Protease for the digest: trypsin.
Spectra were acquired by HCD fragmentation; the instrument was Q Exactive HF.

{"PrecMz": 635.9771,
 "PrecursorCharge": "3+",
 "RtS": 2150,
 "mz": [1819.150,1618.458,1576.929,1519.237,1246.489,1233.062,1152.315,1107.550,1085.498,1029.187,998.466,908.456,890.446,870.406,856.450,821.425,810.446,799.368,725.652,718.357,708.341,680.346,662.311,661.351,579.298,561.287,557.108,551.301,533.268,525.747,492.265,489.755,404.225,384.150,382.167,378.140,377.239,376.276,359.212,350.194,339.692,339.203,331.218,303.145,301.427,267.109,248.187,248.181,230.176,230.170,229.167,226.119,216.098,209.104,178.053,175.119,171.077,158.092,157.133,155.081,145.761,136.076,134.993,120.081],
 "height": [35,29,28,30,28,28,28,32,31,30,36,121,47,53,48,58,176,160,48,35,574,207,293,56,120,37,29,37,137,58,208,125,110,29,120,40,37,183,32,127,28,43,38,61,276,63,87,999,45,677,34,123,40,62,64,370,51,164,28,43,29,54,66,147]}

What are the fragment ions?
y1 +R = 175.119 | y3 +TQ = 404.225 | y4 +E = 533.268 | y5 +E = 662.311 | y6 +H = 799.368 | y7 +A = 870.406 | y8 +Q = 998.466 | y9 +S = 1085.498 | b1 +[TMT6plex]-F = 377.239 | b2 +D = 492.265 | b3 +S = 579.298 | b4 +E = 708.341 | b5 +L = 821.425 | b6 +S = 908.456 | b8 +QA = 1107.550 | y1-NH3 = 158.092 | b3-H2O = 561.287 | b6-H2O = 890.446 | a3 = 551.301 | a4 = 680.346 | immonium F = 120.081 | whole tag = 230.170

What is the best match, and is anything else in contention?
[TMT6plex]-FDSELSQAHEETQR
Reliability: firm

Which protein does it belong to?
Unconventional myosin-XVIIIa (Myo18a, Q9JMH9), residues 1459 to 1472.

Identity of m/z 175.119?
m/z: 175.119 | Ion: y1 | Description: the last residue (R), charge 1+

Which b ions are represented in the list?
b1, b2, b3, b4, b5, b6 and b8.

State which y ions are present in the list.
y1, y3, y4, y5, y6, y7, y8 and y9.